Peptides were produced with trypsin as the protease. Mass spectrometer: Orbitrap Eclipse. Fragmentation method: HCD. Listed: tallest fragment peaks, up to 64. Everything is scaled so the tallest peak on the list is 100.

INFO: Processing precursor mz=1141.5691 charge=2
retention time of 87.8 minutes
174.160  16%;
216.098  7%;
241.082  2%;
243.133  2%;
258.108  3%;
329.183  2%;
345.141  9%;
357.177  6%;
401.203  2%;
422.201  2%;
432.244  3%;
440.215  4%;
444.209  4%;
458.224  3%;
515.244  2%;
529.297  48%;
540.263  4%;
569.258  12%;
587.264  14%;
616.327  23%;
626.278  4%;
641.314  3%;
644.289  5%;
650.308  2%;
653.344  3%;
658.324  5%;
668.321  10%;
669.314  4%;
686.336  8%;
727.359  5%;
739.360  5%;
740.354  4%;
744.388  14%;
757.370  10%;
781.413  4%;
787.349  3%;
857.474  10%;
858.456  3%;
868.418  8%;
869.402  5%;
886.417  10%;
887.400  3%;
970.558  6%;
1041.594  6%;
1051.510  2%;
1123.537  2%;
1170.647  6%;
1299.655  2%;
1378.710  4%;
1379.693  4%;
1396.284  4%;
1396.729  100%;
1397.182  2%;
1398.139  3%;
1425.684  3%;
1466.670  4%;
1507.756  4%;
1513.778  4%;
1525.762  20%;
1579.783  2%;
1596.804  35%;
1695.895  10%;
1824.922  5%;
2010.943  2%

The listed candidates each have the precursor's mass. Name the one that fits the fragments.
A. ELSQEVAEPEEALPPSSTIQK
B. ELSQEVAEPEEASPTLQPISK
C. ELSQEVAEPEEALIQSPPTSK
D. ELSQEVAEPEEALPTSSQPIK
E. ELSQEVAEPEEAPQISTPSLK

It's C: ELSQEVAEPEEALIQSPPTSK. Counting the matched b and y ions gives 17 for A, 15 for B, 20 for C, 17 for D and 15 for E.

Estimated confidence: 0.99
Annotation:
y13 1396.73
y5 529.30
y15 1596.80
y6 616.33
y14 1525.76
b5 587.26
y7 744.39
b5-H2O 569.26
y8 857.47
y16 1695.90
b7 757.37
b8 886.42
b6-H2O 668.32
internal SQE 345.14
b6 686.34
b8-H2O 868.42
internal SQ 216.10
y9 970.56
y11 1170.65
y10 1041.59
internal QEV 357.18
y7-NH3 727.36
b8-NH3 869.40
b7-H2O 739.36
y17 1824.92
y13-H2O 1378.71
internal SQEV 444.21
b4-H2O 440.22
y14-H2O 1507.76
b6-NH3 669.31
internal PEEAL 540.26
y13-NH3 1379.69
b7-NH3 740.35
y4 432.24
b4 458.22
b13 1425.68
internal QE 258.11
b2 243.13
internal LSQ 329.18
y15-NH3 1579.78